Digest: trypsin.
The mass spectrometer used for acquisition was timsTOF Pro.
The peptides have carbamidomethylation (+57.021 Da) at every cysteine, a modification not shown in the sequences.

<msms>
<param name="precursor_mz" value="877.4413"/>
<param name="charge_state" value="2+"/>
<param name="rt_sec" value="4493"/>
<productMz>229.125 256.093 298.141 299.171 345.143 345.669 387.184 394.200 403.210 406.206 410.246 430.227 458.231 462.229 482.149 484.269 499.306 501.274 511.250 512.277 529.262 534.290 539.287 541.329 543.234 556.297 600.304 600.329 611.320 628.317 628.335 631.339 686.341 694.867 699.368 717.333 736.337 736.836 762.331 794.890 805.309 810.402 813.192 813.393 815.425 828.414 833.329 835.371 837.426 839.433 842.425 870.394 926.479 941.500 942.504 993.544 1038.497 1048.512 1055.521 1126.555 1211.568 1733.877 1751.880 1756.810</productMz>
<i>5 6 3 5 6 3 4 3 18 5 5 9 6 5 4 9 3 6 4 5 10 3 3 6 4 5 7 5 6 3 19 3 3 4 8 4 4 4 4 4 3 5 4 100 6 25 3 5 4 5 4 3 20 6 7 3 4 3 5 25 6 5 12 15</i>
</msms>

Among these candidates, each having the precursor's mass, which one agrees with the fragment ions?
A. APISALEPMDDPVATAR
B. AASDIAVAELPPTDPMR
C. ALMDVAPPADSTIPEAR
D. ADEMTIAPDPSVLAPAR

Select B (AASDIAVAELPPTDPMR).

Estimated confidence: 99%
Matched peaks: b4 = 345.143 | y3 = 403.210 | b5 = 458.231 | b6-18 = 511.250 | b6 = 529.262 | b7 = 628.335 | b8 = 699.368 | b9-18 = 810.402 | y7 = 813.393 | b9 = 828.414 | y8 = 926.479 | b10 = 941.500 | b10 13C = 942.504 | y9-17 = 1038.497 | y9 = 1055.521 | y10 = 1126.555